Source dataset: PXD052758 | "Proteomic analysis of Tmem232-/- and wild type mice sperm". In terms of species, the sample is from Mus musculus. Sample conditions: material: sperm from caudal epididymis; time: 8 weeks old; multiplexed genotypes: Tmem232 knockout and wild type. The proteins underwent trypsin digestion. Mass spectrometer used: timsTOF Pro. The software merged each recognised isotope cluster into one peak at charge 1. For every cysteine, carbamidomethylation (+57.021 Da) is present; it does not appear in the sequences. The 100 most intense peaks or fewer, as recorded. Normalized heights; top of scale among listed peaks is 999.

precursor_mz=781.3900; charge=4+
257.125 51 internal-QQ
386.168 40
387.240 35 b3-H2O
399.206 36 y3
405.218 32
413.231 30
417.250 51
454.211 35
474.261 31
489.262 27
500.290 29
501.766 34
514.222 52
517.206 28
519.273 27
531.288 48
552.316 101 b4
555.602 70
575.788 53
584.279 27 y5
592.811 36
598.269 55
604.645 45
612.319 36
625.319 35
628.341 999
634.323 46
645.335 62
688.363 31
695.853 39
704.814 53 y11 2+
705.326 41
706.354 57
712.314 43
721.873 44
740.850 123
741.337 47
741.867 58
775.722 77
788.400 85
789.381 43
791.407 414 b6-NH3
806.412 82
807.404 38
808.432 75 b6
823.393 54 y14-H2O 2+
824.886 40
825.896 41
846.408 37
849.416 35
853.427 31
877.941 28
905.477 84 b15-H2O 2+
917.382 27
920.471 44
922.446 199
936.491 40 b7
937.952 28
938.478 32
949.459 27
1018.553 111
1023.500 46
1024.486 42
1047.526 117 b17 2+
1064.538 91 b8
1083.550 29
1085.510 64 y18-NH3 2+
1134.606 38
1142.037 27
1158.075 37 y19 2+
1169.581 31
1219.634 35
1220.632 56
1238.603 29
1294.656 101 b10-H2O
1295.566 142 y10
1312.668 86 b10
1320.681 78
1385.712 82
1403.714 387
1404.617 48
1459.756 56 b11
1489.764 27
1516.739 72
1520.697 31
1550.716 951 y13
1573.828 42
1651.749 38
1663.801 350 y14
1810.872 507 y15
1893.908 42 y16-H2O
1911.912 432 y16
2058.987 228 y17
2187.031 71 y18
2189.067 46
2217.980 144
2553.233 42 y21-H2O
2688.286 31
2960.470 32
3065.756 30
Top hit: YKLFQQQQFTFIAALEHCRENAHDK [99%]
Modified residues: only the fixed ones | Error: +3.7 ppm | Intensity explained: 47% | Bond coverage: 13 of 24 | Species: Mus musculus | Observed mass: 3121.531 Da | Order taken from the database: Y1-F4, E16-H17, C18-E20, N21-A22, H23-K25